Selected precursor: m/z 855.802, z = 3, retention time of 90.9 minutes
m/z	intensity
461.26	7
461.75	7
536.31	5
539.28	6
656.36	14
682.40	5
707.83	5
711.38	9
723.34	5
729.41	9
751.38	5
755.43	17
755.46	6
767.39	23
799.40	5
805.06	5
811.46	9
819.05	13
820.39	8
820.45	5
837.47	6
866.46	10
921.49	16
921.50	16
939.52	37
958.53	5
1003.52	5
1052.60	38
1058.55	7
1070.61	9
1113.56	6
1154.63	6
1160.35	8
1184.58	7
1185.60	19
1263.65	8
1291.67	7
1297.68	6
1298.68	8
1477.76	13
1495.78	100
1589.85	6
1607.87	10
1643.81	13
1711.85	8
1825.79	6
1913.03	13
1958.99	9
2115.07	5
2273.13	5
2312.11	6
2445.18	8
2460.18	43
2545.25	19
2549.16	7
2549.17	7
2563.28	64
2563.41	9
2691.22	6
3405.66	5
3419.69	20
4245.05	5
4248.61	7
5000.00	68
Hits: {"LQVSEVVTTIPTIGFNVETVQYK": "90%"}
Elemental formula: C117H189N27O37
Stretches of unproven order: L1-V6, T8-I10, P11-T12, G14-N16, E18-K23
Matched peaks: 539.28 = b5-H2O, 656.36 = b6, 755.43 = b7, 767.39 = y6, 866.46 = y7, 939.52 = b9-H2O, 1052.60 = b10-H2O, 1070.61 = b10, 1184.58 = y10, 1297.68 = y11, 1298.68 = y11 13C, 1477.76 = y13-H2O, 1495.78 = y13

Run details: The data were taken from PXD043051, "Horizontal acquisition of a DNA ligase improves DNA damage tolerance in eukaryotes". The sample was sourced from Adineta vaga. Sample details: material: whole animal soluble protein extract. Protease used: trypsin. Measurements were performed with timsTOF Pro as the instrument.